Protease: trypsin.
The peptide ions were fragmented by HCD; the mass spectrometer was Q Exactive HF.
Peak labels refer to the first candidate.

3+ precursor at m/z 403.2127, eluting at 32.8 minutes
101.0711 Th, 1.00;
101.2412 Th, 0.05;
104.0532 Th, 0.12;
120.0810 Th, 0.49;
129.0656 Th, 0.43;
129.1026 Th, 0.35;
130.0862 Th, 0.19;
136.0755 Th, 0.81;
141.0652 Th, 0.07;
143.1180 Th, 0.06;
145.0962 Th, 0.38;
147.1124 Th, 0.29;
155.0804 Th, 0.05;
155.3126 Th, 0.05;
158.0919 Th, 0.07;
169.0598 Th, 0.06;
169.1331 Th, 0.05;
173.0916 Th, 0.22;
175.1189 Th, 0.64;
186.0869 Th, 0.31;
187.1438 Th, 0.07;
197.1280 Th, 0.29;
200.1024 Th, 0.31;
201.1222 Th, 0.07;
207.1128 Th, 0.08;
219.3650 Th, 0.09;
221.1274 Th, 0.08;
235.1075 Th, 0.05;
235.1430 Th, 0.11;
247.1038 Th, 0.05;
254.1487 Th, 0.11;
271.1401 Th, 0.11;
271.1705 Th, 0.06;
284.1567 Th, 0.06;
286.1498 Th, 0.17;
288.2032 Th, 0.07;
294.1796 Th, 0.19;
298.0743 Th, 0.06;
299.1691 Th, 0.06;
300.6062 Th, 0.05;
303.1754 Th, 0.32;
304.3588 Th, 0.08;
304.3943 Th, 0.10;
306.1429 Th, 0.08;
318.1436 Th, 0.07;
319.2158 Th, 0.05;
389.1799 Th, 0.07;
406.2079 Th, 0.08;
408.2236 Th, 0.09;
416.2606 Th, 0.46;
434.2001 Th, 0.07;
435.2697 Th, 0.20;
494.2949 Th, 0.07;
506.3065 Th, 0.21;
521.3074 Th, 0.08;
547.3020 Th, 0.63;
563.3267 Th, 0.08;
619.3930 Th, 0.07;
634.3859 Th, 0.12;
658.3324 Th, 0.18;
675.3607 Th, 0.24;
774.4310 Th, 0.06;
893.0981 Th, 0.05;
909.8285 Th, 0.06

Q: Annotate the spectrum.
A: 101.07 a2, 104.05 immonium M, 129.07 b2, 136.08 immonium Y, 158.09 y1-NH3, 175.12 y1, 200.10 b3, 207.11 internal-AY-CO, 235.11 internal-AY, 271.14 b4, 286.15 y2-NH3, 303.18 y2, 306.14 internal-AAY, 406.21 a5, 416.26 y3, 434.20 b5, 547.30 y4, 658.33 y5-NH3, 675.36 y5, 774.43 y6

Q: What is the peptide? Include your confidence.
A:
- GAAAYVQMIQR, 0.99

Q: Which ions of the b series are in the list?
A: b2, b3, b4 and b5.

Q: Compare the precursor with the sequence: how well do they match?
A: Since the calculated m/z is 403.2133, the error works out to -1.4 ppm.